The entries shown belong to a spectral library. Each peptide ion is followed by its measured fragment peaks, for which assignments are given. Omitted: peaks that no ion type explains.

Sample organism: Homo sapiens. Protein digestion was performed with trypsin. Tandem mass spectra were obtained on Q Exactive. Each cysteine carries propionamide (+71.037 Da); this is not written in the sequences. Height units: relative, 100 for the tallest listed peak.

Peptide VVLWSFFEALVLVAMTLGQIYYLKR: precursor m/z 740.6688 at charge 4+
86.097/100(immonium L/I)  72.081/83(immonium V)  199.144/35(b2)  171.149/29(a2)  120.081/24(immonium F)  1456.797/24(y12)  1385.759/18(y11)  185.165/18(VL-CO internal)  213.160/17(VL internal)  175.119/10(y1)
312.228/10(b3)  627.861/9(y10++)  159.092/9(immonium W)  284.197/8(ALV internal)  102.055/8(immonium E)  104.053/8(immonium M)  171.113/7(VA internal)  1153.674/7(y9)  304.133/7(AMT internal)  1040.584/4(y8)
203.085/4(AM internal)  136.076/3(immonium Y)  579.363/3(y4)  84.045/2(immonium E-H2O)  416.299/2(y3)  175.090/2(AM-CO internal)  233.094/2(MT internal)  215.086/2(MT-H2O internal)  303.216/2(y2)
Estimated probability: 99%

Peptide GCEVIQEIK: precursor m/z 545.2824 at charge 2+
86.097/100(immonium L/I)  204.080/39(a2)  129.102/38(y1-H2O)  72.081/37(immonium V)  102.055/26(immonium E)  147.113/26(y1)  232.075/23(b2)  84.081/21(immonium K-NH3)  630.380/16(y5)  729.450/14(y6)
84.045/13(immonium E-H2O)  130.086/11(y1-NH3)  260.196/11(y2)  517.299/10(y4)  361.116/9(b3)  101.071/8(immonium Q)  858.494/7(y7)  500.269/7(y4-NH3)
Estimated probability: 99%

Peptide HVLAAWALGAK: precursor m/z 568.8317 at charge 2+
209.139/100(a2)  110.071/85(immonium H)  237.134/57(b2)  129.102/24(y1-H2O)  86.097/21(immonium L/I)  332.207/17(b3-H2O)  147.112/16(y1)  900.527/16(y9)  72.081/15(immonium V)  275.171/14(y3)
159.091/13(immonium W)  84.081/13(immonium K-NH3)  388.254/13(y4)  1136.653/10(parent)  130.086/9(y1-NH3)  459.290/6(y5)  201.123/5(y2-NH3)  218.149/4(y2)  645.371/4(y6)  716.407/4(y7)
350.217/4(b3)  787.439/4(y8)  242.149/3(ALG internal)  400.197/3(AAWA internal)  200.139/3(y2-H2O)  171.112/3(LG internal)  329.160/3(AAW internal)  492.293/3(b5)  749.401/3(b7)  185.128/2(LA internal)
678.371/2(b6)
Estimated probability: 99%

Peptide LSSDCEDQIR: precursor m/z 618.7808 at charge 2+
86.097/100(immonium L/I)  102.055/55(immonium E)  173.128/28(a2)  175.119/27(y1)  201.123/20(b2)  531.287/18(y4)  834.374/17(y6)  84.045/13(immonium E-H2O)  660.330/13(y5)  416.259/10(y3)
88.039/9(immonium D)  183.112/9(b2-H2O)  288.203/9(y2)  60.045/7(immonium S)
Estimated probability: 99%

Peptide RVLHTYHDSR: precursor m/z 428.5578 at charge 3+
110.072/100(immonium H)  262.151/50(y2)  175.119/27(y1)  86.097/22(immonium L/I)  136.075/18(immonium Y)  74.061/15(immonium T)  514.237/10(y4)  607.367/9(b5)  253.664/8(b4++)  295.181/8(b5-H2O++)
257.622/7(y4++)  369.262/7(b3)  112.087/6(immonium R-NH3)  506.318/6(b4)  677.304/5(y5)  72.081/5(immonium V)  60.045/4(immonium S)  157.109/4(y1-H2O)
Estimated probability: 99%